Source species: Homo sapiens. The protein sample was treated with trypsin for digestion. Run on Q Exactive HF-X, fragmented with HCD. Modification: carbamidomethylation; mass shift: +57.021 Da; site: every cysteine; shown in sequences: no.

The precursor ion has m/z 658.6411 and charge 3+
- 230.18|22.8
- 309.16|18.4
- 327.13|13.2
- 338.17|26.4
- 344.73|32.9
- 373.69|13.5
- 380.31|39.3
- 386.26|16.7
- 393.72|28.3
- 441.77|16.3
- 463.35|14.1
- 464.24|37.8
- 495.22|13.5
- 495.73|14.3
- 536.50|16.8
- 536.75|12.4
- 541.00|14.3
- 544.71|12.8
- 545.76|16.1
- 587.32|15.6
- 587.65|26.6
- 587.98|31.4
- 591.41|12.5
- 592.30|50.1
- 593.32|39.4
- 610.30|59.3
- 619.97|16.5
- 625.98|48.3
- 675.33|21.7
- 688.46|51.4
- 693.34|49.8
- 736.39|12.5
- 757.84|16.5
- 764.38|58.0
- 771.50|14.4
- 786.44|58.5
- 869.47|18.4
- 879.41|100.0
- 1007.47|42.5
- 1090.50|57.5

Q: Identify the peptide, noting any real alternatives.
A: R[Label:13C(6)]WDQTADQT[Phospho]PGAT[Phospho]PK[Label:2H(4)]K[Label:2H(4)]
Chance of being right: 99%

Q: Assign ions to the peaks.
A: [(879.41, "b7+"), (786.44, "y7+"), (764.38, "b6+"), (1090.50, "b9-H3PO4+"), (688.46, "y7-H3PO4+"), (592.30, "b4+"), (693.34, "b5+"), (625.98, "parent-H3PO4+++"), (1007.47, "b8+"), (380.31, "y3+"), (464.24, "b3+"), (344.73, "y7-H3PO4++"), (393.72, "y7++"), (338.17, "b5-H2O++"), (230.18, "PK[Label:2H(4)] internal"), (675.33, "b5-H2O+"), (869.47, "y8-H3PO4+"), (545.76, "b9-H3PO4++"), (463.35, "y4-H3PO4+"), (373.69, "b6-H2O++"), (736.39, "a6+"), (591.41, "y6-H3PO4+")]

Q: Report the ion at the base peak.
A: For m/z 879.41, the assignment is b7+: the first 7 residues (RWDQTAD), charge 1+.